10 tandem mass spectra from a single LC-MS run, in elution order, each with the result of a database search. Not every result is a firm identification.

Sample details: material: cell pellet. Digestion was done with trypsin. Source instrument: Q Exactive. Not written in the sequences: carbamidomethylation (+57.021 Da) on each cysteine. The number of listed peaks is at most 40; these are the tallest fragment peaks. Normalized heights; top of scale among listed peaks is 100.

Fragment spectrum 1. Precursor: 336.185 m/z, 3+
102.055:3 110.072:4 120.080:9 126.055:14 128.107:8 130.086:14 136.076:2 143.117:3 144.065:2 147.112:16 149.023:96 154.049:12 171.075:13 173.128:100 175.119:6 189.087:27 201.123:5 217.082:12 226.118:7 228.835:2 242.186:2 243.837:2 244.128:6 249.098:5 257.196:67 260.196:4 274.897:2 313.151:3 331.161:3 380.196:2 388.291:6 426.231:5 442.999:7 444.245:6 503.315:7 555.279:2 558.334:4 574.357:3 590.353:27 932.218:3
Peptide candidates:
1) SLSESDKLK (95%)
Protein match: Elongation factor G (fusA, A0AA87NUB7)
Residues the ladder does not order: S1-L2, S3-E4
Peaks accounted for:
173.13  a2
590.35  y5
147.11  y1
130.09  y1-NH3
503.32  y4
444.25  internal-SDKL
388.29  y3
201.12  b2
260.20  y2
102.06  E immonium
313.15  internal-SDK-H2O
331.16  internal-SDK
242.19  y2-H2O

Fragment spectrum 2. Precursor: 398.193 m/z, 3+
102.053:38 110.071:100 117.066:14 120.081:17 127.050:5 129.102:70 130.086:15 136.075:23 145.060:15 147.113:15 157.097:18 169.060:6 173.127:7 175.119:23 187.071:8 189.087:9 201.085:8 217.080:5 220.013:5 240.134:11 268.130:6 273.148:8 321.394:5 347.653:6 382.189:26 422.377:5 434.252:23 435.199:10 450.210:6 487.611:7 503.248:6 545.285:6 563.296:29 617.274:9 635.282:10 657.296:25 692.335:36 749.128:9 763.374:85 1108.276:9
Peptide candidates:
1) GSEGVAEEMRK (95%)
Protein match: Methyl-accepting chemotaxis protein (HMPREF9195_00046, A0AA87NS63)
Residues the ladder does not order: G1-S2, E3-V5, M9-R10
Peaks accounted for:
763.37  y6
129.10  y1-H2O
102.05  E immonium
692.34  y5
563.30  y4
382.19  y6^2
434.25  y3
130.09  y1-NH3
145.06  b2
147.11  y1
117.07  a2
273.15  y4-H2O^2
545.29  y4-H2O
127.05  b2-H2O

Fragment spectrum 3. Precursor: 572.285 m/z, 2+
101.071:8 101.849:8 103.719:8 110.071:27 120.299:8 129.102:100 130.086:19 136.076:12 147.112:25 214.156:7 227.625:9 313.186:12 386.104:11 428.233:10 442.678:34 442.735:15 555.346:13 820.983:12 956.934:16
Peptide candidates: unassigned

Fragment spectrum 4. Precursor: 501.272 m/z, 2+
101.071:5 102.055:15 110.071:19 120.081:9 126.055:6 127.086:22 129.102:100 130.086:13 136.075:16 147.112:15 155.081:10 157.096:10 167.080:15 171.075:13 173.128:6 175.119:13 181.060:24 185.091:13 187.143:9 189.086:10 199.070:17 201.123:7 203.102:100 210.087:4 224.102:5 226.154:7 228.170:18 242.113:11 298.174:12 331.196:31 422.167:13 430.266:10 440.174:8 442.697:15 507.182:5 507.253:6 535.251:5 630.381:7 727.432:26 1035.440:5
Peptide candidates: no reliable match

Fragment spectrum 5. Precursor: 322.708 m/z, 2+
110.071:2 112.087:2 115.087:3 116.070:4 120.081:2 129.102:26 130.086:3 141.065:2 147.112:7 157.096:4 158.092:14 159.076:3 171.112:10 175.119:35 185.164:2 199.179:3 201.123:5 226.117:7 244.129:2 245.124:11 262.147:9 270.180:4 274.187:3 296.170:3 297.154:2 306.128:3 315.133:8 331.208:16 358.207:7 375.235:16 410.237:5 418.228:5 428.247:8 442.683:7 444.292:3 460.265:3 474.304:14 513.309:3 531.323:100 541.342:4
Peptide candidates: unidentified

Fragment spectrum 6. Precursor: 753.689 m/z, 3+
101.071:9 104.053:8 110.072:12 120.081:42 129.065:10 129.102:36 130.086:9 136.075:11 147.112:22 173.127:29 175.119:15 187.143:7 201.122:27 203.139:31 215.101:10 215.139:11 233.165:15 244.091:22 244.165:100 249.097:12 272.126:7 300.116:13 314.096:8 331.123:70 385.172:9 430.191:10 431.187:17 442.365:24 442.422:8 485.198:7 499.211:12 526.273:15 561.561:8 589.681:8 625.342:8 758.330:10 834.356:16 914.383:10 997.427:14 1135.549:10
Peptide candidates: unknown

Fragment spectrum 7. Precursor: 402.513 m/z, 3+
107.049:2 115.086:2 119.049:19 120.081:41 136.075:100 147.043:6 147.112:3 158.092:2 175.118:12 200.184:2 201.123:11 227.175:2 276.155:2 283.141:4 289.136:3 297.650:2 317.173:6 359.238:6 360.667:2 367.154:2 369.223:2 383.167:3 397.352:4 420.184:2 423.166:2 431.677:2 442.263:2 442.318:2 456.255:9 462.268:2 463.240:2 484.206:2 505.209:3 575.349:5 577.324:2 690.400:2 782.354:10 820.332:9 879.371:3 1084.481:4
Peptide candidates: unassigned

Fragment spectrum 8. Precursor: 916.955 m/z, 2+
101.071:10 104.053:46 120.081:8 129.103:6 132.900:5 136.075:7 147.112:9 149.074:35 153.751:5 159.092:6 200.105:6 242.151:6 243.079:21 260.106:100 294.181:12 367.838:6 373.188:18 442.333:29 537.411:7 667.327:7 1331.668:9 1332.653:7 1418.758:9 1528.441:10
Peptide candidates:
1) MQLEPAQEQINAWFK (85%)
Protein match: Thymidine kinase (HMPREF9195_00108, A0AA87NPE2)
Residues the ladder does not order: M1-Q2, P5-W13
Peaks accounted for:
260.11  b2
104.05  M immonium
243.08  b2-NH3
373.19  b3
294.18  y2
101.07  Q immonium
1331.67  y11
147.11  y1
120.08  F immonium
159.09  W immonium
242.15  internal-QL
129.10  y1-H2O

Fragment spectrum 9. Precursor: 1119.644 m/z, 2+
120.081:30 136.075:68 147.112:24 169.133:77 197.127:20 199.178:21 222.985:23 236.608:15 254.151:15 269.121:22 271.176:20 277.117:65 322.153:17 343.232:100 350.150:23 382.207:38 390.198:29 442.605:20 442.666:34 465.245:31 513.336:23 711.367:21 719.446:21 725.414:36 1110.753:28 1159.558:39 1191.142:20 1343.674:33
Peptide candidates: unidentified

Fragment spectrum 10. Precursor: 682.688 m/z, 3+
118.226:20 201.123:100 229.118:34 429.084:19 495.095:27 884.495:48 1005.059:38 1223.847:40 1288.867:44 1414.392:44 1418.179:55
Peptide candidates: no confident match